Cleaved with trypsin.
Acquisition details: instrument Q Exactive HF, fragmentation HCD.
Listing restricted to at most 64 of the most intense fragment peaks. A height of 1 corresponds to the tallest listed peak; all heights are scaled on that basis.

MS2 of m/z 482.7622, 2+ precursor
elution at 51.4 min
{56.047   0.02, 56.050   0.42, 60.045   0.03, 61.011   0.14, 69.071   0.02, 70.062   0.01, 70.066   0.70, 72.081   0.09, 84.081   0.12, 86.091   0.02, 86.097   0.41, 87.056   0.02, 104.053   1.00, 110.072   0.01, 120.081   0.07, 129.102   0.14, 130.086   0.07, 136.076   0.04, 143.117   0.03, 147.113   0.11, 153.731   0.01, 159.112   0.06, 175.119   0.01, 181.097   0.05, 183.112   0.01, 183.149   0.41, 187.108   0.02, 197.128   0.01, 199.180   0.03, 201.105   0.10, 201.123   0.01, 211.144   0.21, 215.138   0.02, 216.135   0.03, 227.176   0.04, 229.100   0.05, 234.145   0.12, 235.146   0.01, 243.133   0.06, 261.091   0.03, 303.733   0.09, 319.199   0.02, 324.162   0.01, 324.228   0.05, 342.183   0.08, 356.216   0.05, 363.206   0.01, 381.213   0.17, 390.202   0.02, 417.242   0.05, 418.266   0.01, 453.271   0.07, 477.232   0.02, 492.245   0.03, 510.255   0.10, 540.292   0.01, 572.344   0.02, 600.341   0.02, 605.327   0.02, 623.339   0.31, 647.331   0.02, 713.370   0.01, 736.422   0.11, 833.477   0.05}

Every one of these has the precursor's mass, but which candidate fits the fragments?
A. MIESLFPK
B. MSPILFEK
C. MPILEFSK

Answer: C

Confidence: 99%
Peak assignments: 147.113 (y1); 234.145 (y2); 381.213 (y3); 510.255 (y4); 623.339 (y5); 736.422 (y6); 833.477 (y7); 417.242 (y7++); 229.100 (b2); 342.183 (b3); 129.102 (y1-H2O); 130.086 (y1-NH3); 216.135 (y2-H2O); 363.206 (y3-H2O); 492.245 (y4-H2O); 605.327 (y5-H2O); 713.370 (b6-H2O); 201.105 (a2); 183.149 (internal PI-CO); 199.180 (internal IL-CO); 211.144 (internal PI); 215.138 (internal LE-CO); 227.176 (internal IL); 243.133 (internal LE); 324.228 (internal PIL); 356.216 (internal ILE); 390.202 (internal LEF); 453.271 (internal PILE); 477.232 (internal LEFS); 600.341 (internal PILEF); 60.045 (immonium S); 70.066 (immonium P); 84.081 (immonium K-NH3); 86.097 (immonium L/I); 104.053 (immonium M); 120.081 (immonium F); 235.146 (y2 M+1)